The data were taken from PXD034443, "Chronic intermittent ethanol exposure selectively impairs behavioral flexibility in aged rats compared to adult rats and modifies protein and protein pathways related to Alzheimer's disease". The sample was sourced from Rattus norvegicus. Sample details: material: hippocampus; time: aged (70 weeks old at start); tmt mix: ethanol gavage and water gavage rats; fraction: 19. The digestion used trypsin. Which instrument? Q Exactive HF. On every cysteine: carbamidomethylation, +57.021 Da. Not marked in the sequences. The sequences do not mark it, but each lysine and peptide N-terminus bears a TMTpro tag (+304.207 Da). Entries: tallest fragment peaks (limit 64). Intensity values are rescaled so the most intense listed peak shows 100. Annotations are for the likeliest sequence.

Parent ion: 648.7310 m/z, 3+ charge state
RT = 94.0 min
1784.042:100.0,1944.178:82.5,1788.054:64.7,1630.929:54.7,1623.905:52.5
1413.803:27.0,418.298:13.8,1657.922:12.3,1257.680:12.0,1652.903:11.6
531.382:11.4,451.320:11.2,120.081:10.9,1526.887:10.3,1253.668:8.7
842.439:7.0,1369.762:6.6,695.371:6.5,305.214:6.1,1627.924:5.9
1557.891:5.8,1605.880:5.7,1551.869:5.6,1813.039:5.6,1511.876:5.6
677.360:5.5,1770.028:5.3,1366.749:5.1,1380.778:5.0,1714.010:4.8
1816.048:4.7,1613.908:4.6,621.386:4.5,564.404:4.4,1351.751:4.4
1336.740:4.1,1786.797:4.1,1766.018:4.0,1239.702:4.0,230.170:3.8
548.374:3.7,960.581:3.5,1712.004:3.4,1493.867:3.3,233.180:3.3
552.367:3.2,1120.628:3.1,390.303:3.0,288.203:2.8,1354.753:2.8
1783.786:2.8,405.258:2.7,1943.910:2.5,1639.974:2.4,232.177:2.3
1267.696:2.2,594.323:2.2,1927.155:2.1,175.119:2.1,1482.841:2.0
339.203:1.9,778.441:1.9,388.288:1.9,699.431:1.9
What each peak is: 451.32: y1 +K | 564.40: y2 +L | 1413.80: y9 | 1526.89: y10 +L | 418.30: b1 +L | 531.38: b2 +L | 1120.63: b7 | 1267.70: b8 +F | 1380.78: b9 +L | 1493.87: b10 +L | 390.30: a1 | 1239.70: a8 | 1944.18: precursor | 120.08: immonium F | 305.21: tag ion
Possible identities:
- LLPVQENFLLK + a sodium ion in place of a proton (+21.982 Da) (site open) | strong